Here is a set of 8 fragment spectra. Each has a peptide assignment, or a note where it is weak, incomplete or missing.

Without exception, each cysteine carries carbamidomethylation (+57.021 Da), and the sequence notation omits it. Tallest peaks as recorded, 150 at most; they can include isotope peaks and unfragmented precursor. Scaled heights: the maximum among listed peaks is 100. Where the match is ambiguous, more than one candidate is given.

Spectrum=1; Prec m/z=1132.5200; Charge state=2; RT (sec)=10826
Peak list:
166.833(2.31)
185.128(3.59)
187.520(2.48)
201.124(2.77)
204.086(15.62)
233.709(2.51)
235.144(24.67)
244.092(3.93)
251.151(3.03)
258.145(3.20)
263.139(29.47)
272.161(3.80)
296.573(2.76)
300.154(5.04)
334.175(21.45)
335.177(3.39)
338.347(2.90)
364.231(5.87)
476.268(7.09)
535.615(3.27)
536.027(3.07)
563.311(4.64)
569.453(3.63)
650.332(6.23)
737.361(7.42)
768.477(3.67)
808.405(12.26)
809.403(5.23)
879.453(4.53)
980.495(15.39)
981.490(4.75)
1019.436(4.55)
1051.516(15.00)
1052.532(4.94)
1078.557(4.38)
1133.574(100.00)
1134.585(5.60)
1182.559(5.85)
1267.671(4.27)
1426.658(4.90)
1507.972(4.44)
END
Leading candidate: YVALDFEN[Deamidated]EMATAASSSSLEK [55%]; alternatively YVALDFENEMATAASSSSLEK selected as M+1 [40%]
Deamidation and a 13C precursor both add about 1 Da.
Ions assigned (best match): 263.139 b2, 235.144 a2, 334.175 b3, 980.495 y10, 1051.516 y11, 808.405 y8, 737.361 y7, 476.268 y4, 650.332 y6, 1182.559 y12, 809.403 y8 13C, 300.154 internal-ALD, 1426.658 y14, 981.490 y10 13C, 563.311 y5, 879.453 y9, 185.128 internal-AL, 335.177 b3 13C, 258.145 y2-H2O, 201.124 internal-SL

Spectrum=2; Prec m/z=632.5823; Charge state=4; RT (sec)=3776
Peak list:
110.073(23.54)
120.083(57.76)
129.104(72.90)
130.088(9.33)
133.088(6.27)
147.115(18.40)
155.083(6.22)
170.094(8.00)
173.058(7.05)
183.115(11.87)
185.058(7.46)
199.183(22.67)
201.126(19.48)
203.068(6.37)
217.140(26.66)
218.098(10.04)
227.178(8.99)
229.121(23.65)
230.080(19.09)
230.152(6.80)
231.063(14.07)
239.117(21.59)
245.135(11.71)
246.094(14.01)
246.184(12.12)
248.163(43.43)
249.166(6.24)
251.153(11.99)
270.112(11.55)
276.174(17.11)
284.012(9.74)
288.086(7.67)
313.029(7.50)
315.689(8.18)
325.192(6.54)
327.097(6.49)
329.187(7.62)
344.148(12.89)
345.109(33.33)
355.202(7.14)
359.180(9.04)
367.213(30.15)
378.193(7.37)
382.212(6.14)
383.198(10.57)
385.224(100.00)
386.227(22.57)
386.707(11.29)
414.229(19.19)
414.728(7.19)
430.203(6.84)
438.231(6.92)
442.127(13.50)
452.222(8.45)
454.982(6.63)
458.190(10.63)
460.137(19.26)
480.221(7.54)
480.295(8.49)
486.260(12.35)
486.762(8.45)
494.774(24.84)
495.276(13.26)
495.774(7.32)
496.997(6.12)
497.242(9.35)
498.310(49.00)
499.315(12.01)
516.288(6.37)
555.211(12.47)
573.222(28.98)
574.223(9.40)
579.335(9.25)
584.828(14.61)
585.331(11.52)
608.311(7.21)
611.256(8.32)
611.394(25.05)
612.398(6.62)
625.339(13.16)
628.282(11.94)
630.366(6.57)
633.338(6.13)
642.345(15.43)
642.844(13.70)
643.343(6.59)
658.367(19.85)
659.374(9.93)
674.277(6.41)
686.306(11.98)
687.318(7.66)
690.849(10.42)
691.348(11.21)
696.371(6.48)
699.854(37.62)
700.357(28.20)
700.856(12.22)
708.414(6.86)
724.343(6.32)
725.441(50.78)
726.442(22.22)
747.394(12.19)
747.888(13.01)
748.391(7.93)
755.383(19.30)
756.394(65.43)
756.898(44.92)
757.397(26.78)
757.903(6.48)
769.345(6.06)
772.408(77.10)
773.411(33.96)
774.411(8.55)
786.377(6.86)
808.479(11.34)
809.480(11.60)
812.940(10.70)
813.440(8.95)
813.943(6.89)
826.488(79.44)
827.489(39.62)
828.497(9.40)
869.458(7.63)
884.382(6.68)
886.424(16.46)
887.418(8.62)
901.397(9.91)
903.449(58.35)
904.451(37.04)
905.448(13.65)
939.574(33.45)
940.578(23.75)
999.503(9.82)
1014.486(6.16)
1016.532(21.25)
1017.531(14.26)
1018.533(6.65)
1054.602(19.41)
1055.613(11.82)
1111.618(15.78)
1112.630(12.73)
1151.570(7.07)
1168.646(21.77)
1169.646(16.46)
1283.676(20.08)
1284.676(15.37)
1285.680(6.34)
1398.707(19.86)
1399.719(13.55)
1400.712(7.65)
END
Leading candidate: FKDGPLNMILDDGGDLTNLIHTK [99%]
Mods: none | Chemical formula: C111H179N29O36S | Mass error: +8.4 ppm | Taxon: Homo sapiens
Ions assigned: 385.224 y3, 826.488 y7, 772.408 b7, 129.104 y1-H2O, 756.394 y14^2+, 903.449 b8, 120.083 imm(F), 725.441 y6, 498.310 y4, 756.898 y14^2+ 13C, 248.163 y2, 827.489 y7 13C, 699.854 y13^2+, 904.451 b8 13C, 773.411 b7 13C, 939.574 y8, 345.109 internal-DDGG, 367.213 y3-H2O, 700.357 y13^2+ 13C, 757.397 y14^2+ 13C2, 217.140 internal-MI-CO, 611.394 y5, 940.578 y8 13C, 229.121 internal-LD, 110.073 imm(H), 199.183 internal-IL-CO, 386.227 y3 13C, 726.442 y6 13C, 1168.646 y11, 239.117 internal-HT, 1016.532 b9, 1283.676 y12, 1398.707 y13, 658.367 b6, 201.126 internal-LD-CO, 1054.602 y9, 755.383 b7-NH3, 230.080 internal-DGG, 147.115 y1, 276.174 b2, 886.424 b8-NH3, 1169.646 y11 13C, 1111.618 y10, 642.345 y12^2+, 1284.676 y12 13C, 584.828 y11^2+, 1017.531 b9 13C, 231.063 internal-DD, 246.094 internal-NM, 642.844 y12^2+ 13C, 905.448 b8 13C2, 1399.719 y13 13C, 747.888 y14-NH3^2+, 344.148 internal-LDD, 1112.630 y10 13C, 700.856 y13^2+ 13C2, 747.394 y14-H2O^2+, 499.315 y4 13C, 251.153 internal-IH, 1055.613 y9 13C, 245.135 internal-MI, 809.480 y7-H2O 13C, 270.112 internal-DGP, 585.331 y11^2+ 13C, 808.479 y7-H2O, 386.707 b7^2+, 691.348 y13-NH3^2+, 812.940 y15^2+, 383.198 internal-DGPL, 690.849 y13-H2O^2+, 218.098 internal-NM-CO, 659.374 b6 13C, 999.503 b9-NH3, 828.497 y7 13C2, 130.088 y1-NH3, 359.180 internal-LNM, 227.178 internal-IL, 813.440 y15^2+ 13C, 774.411 b7 13C2, 480.295 y4-H2O, 748.391 y14-NH3^2+ 13C, 288.086 internal-DDG, 1400.712 y13 13C2, 869.458 y16-H2O^2+, 329.187 internal-LTN, 378.193 b7-NH3^2+, 173.058 internal-DG, 813.943 y15^2+ 13C2, 708.414 y6-NH3, 230.152 y2-H2O, 1018.533 b9 13C2, 612.398 y5 13C, 643.343 y12^2+ 13C2, 630.366 a6, 325.192 internal-PLN, 757.903 y14^2+ 13C3, 203.068 internal-DD-CO, 1285.680 y12 13C2, 249.166 y2 13C, 155.083 internal-GP, 382.212 internal-GPLN

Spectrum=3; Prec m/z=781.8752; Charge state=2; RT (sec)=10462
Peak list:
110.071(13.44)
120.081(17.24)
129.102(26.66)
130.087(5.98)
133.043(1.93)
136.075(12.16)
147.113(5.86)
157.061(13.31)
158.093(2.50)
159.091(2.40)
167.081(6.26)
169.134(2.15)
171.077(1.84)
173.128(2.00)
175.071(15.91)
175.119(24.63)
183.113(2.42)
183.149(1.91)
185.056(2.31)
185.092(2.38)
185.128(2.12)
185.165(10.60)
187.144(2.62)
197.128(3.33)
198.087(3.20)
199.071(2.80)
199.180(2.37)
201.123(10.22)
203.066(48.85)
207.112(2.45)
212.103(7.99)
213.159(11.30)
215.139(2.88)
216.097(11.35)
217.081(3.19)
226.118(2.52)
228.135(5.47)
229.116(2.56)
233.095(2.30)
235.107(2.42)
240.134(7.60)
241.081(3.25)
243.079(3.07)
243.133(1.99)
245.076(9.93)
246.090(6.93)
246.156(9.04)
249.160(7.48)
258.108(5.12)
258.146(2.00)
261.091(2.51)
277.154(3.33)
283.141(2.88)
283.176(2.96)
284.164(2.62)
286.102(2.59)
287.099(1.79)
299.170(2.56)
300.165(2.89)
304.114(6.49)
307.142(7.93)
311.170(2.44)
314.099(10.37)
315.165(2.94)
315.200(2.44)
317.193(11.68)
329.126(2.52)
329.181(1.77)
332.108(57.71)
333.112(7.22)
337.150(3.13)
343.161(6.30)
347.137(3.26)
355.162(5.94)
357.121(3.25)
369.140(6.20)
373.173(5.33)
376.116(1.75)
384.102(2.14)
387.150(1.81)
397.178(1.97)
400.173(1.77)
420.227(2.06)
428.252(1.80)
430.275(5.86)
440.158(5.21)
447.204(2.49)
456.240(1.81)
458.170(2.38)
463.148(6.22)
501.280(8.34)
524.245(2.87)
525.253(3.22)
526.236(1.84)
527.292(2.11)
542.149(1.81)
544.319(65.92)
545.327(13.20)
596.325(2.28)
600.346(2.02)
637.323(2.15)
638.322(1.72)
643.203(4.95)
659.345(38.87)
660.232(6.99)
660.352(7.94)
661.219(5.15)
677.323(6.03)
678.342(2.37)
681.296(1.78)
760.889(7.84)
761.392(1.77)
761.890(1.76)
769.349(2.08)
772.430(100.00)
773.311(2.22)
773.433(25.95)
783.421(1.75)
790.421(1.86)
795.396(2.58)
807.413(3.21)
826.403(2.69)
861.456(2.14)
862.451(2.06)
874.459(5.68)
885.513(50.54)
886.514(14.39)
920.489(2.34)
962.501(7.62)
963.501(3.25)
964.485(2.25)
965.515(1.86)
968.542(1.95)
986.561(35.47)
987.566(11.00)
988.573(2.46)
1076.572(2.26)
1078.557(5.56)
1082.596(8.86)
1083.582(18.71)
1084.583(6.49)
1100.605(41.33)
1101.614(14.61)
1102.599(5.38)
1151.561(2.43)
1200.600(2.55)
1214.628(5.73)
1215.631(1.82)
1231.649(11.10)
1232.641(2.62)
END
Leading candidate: SDEMNTILDNLAAR [99%]
Mods: none | Chemical formula: C63H107N19O25S | Mass error: -3.1 ppm | Taxon: Homo sapiens
Ions assigned: 772.430 y7, 544.319 y5, 332.108 b3, 885.513 y8, 203.066 b2, 1100.605 y10, 659.345 y6, 986.561 y9, 773.433 y7 13C, 175.119 y1, 1083.582 y10-NH3, 175.071 a2, 1101.614 y10 13C, 886.514 y8 13C, 545.327 y5 13C, 317.193 y3, 216.097 internal-NT, 1231.649 y11, 987.566 y9 13C, 314.099 b3-H2O, 201.123 internal-LD-CO, 245.076 internal-DE, 246.156 y2, 1082.596 y10-H2O, 660.352 y6 13C, 333.112 b3 13C, 660.232 b6-H2O, 246.090 internal-MN, 304.114 a3, 1084.583 y10-NH3 13C, 343.161 internal-LDN, 463.148 b4, 430.275 y4, 1214.628 y11-NH3, 228.135 internal-NL, 197.128 internal-TI-H2O, 347.137 internal-MNT, 198.087 internal-NT-H2O, 217.081 internal-DE-CO, 243.079 internal-EM-H2O, 300.165 y3-NH3, 215.139 internal-TI, 187.144 internal-TI-CO, 1232.641 y11 13C, 229.116 internal-LD, 299.170 internal-NLA, 329.126 internal-MNT-H2O, 261.091 internal-EM, 158.093 y1-NH3, 988.573 y9 13C2, 311.170 internal-NTI-H2O, 185.056 b2-H2O, 233.095 internal-EM-CO, 773.311 b7-H2O, 185.128 internal-LA, 527.292 y5-NH3, 968.542 y9-H2O, 1215.631 y11-NH3 13C, 329.181 internal-NTI, 376.116 internal-DEM

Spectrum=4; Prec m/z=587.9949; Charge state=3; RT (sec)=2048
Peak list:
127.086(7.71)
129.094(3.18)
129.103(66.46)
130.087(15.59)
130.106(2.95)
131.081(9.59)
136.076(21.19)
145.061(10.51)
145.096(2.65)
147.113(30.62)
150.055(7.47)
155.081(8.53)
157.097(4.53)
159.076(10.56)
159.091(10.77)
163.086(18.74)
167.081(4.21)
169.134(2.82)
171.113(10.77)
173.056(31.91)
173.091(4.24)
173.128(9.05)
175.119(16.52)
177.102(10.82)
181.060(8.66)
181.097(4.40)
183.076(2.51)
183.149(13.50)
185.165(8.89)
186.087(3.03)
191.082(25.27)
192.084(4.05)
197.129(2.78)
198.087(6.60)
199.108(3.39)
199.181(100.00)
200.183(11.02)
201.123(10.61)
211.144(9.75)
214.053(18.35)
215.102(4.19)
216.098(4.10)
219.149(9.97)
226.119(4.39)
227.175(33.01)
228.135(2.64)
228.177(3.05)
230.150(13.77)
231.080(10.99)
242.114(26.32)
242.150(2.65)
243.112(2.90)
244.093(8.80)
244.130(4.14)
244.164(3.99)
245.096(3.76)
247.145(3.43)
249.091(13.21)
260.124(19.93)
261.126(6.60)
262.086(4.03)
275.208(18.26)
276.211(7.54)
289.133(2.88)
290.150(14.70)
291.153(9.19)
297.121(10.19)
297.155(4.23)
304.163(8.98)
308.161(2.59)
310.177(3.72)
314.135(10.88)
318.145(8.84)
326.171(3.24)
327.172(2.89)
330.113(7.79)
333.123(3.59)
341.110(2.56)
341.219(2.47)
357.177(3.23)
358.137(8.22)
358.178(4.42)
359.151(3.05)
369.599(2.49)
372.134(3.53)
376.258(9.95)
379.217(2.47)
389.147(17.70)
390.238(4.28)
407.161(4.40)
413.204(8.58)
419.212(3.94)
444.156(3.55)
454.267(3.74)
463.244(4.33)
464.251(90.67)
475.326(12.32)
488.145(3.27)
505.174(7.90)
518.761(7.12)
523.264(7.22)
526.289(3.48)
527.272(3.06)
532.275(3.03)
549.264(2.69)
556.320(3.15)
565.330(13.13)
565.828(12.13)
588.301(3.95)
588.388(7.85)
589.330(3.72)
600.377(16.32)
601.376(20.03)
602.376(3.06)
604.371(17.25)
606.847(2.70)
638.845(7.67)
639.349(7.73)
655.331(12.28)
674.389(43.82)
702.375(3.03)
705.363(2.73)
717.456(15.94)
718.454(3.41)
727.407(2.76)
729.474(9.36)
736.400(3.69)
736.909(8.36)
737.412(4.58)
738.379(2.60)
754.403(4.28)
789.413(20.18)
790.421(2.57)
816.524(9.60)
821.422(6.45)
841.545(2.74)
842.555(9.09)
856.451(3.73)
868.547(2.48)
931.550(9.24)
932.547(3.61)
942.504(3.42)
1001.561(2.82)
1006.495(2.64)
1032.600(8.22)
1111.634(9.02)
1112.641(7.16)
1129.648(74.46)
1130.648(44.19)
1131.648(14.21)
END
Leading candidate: LLSATM[Oxidation]PTDVLEVTKK [99%]
Mods: oxidation on M6 | Chemical formula: C77H136N18O26S | Mass error: +2.0 ppm | Taxon: Homo sapiens
Ions assigned: 199.181 a2, 1129.648 y10, 129.103 y1-H2O, 1130.648 y10 13C, 227.175 b2, 147.113 y1, 242.114 internal-SAT-H2O, 260.124 internal-SAT, 275.208 y2, 604.371 y5, 717.456 y6, 130.087 y1-NH3, 1131.648 y10 13C2, 565.330 y10^2+, 475.326 y4, 655.331 internal-PTDVLE, 565.828 y10^2+ 13C, 200.183 a2 13C, 314.135 internal-PTD, 376.258 y3, 816.524 y7, 931.550 y8, 1111.634 y10-H2O, 413.204 internal-PTDV, 1032.600 y9, 639.349 y11^2+ 13C, 638.845 y11^2+, 276.211 y2 13C, 1112.641 y10-H2O 13C, 261.126 internal-SAT 13C, 407.161 internal-SATM[Oxidation], 932.547 y8 13C, 526.289 internal-PTDVL, 718.454 y6 13C, 556.320 y10-H2O^2+, 228.177 b2 13C, 130.106 y1-H2O 13C, 606.847 y11-CH4SO^2+

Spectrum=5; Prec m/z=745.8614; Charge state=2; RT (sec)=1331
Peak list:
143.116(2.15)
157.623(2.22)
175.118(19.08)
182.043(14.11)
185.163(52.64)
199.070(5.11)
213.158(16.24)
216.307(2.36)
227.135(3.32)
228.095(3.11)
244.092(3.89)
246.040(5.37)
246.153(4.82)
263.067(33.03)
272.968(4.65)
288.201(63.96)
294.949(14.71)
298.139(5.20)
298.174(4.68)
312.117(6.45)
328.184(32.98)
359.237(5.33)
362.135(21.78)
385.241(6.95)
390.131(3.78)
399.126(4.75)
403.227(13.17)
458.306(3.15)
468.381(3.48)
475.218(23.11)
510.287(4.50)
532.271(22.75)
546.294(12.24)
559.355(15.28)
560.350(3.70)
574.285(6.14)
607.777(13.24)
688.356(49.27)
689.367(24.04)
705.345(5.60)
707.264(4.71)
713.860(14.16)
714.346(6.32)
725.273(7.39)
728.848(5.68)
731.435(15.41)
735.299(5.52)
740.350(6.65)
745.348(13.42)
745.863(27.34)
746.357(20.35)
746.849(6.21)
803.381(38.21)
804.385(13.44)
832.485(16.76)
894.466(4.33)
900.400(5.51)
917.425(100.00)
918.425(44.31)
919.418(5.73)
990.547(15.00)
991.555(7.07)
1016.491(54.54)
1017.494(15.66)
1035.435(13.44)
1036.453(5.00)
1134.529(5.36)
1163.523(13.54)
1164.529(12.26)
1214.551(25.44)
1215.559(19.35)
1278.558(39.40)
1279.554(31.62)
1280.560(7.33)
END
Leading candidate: LVDM[Oxidation]VNDGVEDLR [99%]
Mods: oxidation on M4 | Chemical formula: C61H103N17O24S | Mass error: -0.0 ppm | Taxon: Homo sapiens
Ions assigned: 917.425 y8, 288.201 y2, 1016.491 y9, 185.163 a2, 688.356 y6, 918.425 y8 13C, 1278.558 y11, 803.381 y7, 263.067 internal-DM[Oxidation], 328.184 b3, 1279.554 y11 13C, 1214.551 y11-CH4SO, 475.218 b4, 532.271 y4, 362.135 internal-VDM[Oxidation], 1215.559 y11-CH4SO 13C, 175.118 y1, 213.158 b2, 1017.494 y9 13C, 713.860 parent-CH4SO^2+, 1163.523 y10, 804.385 y7 13C, 403.227 y3, 1164.529 y10 13C, 546.294 a5, 1280.560 y11 13C2, 574.285 b5, 900.400 y8-NH3, 510.287 b5-CH4SO

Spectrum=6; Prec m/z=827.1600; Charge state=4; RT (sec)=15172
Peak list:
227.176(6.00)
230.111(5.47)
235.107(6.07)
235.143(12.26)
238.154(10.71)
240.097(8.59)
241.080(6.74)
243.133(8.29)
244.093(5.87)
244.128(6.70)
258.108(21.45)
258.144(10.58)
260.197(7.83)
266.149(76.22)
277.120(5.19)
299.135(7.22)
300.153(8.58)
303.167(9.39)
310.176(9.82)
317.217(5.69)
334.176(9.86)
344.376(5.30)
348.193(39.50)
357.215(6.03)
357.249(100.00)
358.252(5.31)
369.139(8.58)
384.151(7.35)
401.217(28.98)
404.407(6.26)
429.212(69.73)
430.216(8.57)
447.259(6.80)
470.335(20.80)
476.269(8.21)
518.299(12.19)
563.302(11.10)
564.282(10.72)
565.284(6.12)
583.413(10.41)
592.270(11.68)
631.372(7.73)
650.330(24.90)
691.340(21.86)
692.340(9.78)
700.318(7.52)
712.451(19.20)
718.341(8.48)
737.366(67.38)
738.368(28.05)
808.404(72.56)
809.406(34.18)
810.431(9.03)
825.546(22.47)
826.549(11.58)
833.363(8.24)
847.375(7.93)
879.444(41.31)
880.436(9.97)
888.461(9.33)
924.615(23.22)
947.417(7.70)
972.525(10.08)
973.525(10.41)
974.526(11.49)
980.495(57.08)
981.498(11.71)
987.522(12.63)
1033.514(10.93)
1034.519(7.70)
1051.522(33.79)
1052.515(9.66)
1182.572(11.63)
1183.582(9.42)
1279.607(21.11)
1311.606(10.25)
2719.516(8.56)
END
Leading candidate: RDIKEKLCYVALDFENEMATAASSSSLEK [90%]
Mods: only the fixed ones | Chemical formula: C141H229N37O50S2 | Mass error: +4.6 ppm
Ions assigned: 808.404 y8, 737.366 y7, 980.495 y10, 879.444 y9, 809.406 y8 13C, 1051.522 y11, 738.368 y7 13C, 650.330 y6, 981.498 y10 13C, 1182.572 y12, 563.302 y5, 1033.514 y11-H2O, 258.144 y2-H2O, 1311.606 y13, 334.176 internal-YVA, 1183.582 y12 13C, 300.153 internal-ALD, 476.269 y4, 1034.519 y11-H2O 13C, 447.259 internal-YVAL, 244.128 internal-ATA, 357.215 internal-DIK, 230.111 internal-AAS

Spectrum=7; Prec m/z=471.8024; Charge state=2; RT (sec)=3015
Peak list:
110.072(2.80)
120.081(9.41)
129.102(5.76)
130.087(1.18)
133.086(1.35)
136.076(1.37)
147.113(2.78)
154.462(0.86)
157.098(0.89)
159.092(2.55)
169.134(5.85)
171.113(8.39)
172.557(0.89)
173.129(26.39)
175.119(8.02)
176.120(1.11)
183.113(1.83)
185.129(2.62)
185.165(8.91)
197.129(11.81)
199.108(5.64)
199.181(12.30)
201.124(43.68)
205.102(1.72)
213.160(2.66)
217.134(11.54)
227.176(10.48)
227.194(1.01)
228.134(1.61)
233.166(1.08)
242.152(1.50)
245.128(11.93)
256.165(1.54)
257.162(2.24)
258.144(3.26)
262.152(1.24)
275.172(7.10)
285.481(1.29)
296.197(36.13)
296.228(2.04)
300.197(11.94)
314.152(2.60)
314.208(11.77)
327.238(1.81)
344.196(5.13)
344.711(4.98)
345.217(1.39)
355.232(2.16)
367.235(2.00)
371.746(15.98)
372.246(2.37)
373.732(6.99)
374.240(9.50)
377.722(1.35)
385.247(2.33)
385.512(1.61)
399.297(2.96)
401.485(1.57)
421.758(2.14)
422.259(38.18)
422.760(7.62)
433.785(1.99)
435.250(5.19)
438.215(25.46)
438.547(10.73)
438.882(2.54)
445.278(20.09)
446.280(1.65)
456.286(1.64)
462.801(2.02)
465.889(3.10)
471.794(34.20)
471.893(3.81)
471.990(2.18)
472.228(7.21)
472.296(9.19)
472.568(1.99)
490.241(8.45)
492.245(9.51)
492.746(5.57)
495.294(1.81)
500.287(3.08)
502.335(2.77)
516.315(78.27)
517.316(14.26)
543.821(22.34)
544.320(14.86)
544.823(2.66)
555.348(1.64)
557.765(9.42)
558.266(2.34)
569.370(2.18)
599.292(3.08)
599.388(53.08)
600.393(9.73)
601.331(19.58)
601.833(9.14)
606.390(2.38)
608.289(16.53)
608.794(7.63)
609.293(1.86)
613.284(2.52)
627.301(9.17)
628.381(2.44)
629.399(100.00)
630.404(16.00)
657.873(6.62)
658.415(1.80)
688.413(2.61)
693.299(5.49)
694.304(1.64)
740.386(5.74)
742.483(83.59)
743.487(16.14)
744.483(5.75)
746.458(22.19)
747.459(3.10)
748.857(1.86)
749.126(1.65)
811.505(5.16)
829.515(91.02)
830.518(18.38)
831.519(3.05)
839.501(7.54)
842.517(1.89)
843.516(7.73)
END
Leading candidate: ISIIAAVQK [99%]
Mods: none | Chemical formula: C43H79N11O12 | Mass error: -0.8 ppm | Taxon: Homo sapiens
Ions assigned: 629.399 y6, 829.515 y8, 742.483 y7, 516.315 y5, 201.124 b2, 296.197 b3-H2O, 173.129 a2, 445.278 y4, 830.518 y8 13C, 743.487 y7 13C, 630.404 y6 13C, 371.746 y7^2+, 517.316 y5 13C, 199.181 internal-II-CO, 314.208 b3, 227.176 internal-II, 374.240 y3, 171.113 internal-AV, 275.172 y2, 129.102 y1-H2O, 811.505 y8-H2O, 258.144 y2-NH3, 831.519 y8 13C2, 147.113 y1, 185.129 internal-IA, 372.246 y7^2+ 13C, 385.247 internal-SIIA, 257.162 y2-H2O, 569.370 b6, 355.232 internal-IAAV, 462.801 parent-H2O^2+, 183.113 b2-H2O, 446.280 y4 13C, 228.134 internal-VQ, 256.165 internal-IAA, 242.152 internal-AAV, 130.087 y1-NH3

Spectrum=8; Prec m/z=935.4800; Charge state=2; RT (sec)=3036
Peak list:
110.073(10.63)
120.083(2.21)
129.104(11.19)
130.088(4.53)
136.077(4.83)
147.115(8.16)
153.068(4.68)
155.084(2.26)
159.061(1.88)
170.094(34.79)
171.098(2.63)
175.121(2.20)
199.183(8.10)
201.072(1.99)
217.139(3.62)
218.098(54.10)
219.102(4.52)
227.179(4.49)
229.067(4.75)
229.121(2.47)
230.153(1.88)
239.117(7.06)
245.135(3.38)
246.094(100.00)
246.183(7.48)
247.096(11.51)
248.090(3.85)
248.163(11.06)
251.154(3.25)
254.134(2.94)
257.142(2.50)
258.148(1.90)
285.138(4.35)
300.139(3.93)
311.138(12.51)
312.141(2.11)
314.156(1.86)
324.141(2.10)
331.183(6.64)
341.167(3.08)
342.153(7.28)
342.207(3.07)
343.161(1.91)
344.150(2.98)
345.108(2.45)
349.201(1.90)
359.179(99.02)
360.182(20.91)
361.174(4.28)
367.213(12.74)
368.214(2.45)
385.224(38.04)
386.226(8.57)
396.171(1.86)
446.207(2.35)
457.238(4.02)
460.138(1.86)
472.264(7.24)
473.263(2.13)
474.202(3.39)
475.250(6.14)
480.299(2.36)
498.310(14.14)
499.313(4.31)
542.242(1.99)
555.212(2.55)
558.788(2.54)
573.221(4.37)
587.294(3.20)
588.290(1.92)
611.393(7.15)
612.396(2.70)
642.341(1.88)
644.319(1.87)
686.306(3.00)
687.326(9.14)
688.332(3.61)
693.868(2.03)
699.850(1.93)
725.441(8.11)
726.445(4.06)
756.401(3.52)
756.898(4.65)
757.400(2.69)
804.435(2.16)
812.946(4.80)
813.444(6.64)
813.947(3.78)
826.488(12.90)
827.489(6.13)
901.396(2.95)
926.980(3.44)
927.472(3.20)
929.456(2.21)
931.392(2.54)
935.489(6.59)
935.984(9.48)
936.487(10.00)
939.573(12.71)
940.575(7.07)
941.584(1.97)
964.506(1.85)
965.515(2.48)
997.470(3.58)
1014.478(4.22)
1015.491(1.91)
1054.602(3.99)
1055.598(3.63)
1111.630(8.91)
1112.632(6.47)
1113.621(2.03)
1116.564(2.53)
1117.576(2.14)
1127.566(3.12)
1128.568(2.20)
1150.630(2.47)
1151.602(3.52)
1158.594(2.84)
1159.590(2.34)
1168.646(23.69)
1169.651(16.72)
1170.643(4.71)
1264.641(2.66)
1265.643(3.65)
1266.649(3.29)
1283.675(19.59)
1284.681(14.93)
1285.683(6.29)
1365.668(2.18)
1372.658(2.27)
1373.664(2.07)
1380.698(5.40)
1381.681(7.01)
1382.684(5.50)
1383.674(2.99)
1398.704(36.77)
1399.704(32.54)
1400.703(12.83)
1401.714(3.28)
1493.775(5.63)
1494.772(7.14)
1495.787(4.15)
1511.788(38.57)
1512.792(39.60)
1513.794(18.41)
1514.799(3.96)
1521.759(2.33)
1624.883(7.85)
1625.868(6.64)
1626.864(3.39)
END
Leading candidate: NMILDDGGDLTNLIHTK [99%]
Mods: none | Chemical formula: C79H132N22O28S | Mass error: +8.1 ppm | Taxon: Homo sapiens
Ions assigned: 246.094 b2, 359.179 b3, 218.098 a2, 1512.792 y14 13C, 1511.788 y14, 385.224 y3, 1398.704 y13, 1399.704 y13 13C, 1168.646 y11, 360.182 b3 13C, 1283.675 y12, 1513.794 y14 13C2, 1169.651 y11 13C, 1284.681 y12 13C, 498.310 y4, 826.488 y7, 1400.703 y13 13C2, 367.213 y3-H2O, 939.573 y8, 247.096 b2 13C, 129.104 y1-H2O, 248.163 y2, 110.073 imm(H), 936.487 parent^2+ 13C2, 935.984 parent^2+ 13C, 1111.630 y10, 386.226 y3 13C, 147.115 y1, 725.441 y6, 199.183 internal-IL-CO, 1624.883 y15, 342.153 b3-NH3, 472.264 b4, 611.393 y5, 1494.772 y14-NH3, 940.575 y8 13C, 239.117 internal-HT, 1381.681 y13-NH3, 331.183 a3, 813.444 y15^2+ 13C, 935.489 parent^2+, 1112.632 y10 13C, 1285.683 y12 13C2, 827.489 y7 13C, 1493.775 y14-H2O, 1382.684 y13-NH3 13C, 1380.698 y13-H2O, 812.946 y15^2+, 229.067 b2-NH3, 756.898 y14^2+ 13C, 130.088 y1-NH3, 219.102 a2 13C, 227.179 internal-IL, 499.313 y4 13C, 1495.787 y14-NH3 13C, 726.445 y6 13C, 457.238 internal-ILDD, 1054.602 y9, 1514.799 y14 13C3, 813.947 y15^2+ 13C2, 1055.598 y9 13C, 217.139 internal-MI-CO, 756.401 y14^2+, 245.135 internal-MI, 1401.714 y13 13C3, 251.154 internal-IH, 587.294 b5, 341.167 b3-H2O, 342.207 internal-ILD, 344.150 internal-LDD, 612.396 y5 13C, 757.400 y14^2+ 13C2, 931.392 b9, 229.121 internal-LD, 1150.630 y11-H2O, 345.108 internal-DDGG, 368.214 y3-H2O 13C, 480.299 y4-H2O, 1372.658 b13, 804.435 y15-NH3^2+, 473.263 b4 13C, 1373.664 b13 13C, 941.584 y8 13C2, 699.850 y13^2+, 230.153 y2-H2O, 642.341 y12^2+

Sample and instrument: The sample was sourced from Homo sapiens. Ion dissociation was performed by HCD.